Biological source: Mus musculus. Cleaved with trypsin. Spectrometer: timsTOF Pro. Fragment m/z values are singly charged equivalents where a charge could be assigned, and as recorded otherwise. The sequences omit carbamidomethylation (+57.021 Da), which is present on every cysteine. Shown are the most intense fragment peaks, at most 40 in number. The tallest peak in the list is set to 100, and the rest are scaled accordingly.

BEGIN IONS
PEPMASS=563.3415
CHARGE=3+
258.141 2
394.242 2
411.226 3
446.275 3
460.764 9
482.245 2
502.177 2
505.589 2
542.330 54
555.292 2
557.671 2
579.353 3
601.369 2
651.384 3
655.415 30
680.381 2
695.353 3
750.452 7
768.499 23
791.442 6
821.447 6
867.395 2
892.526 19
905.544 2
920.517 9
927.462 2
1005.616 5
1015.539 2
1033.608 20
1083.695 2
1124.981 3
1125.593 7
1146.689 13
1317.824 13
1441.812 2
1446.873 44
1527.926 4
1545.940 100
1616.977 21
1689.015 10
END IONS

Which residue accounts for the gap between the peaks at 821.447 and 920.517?
The gap comes to 99.070. The residue that fits is valine (V), residue mass 99.068.

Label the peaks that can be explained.
- 411.23: b7++
- 460.76: b8++
- 542.33: y5+
- 557.67: precursor-NH3+++
- 601.37: y10-NH3++
- 655.42: y6+
- 768.50: y7+
- 821.45: b7+
- 892.53: a8+
- 920.52: b8+
- 1005.62: a9+
- 1033.61: b9+
- 1146.69: b10+
- 1317.82: y11+
- 1446.87: y12+
- 1527.93: y13-H2O+
- 1545.94: y13+
- 1616.98: y14+

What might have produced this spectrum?
1. AAVEVHK(hib)VLLPGLQK | very likely, 90%

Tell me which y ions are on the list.
y5, y6, y7, y11, y12, y13 and y14.

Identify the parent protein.
Fumarate hydratase, mitochondrial (Fh, P97807), residues 196 to 210.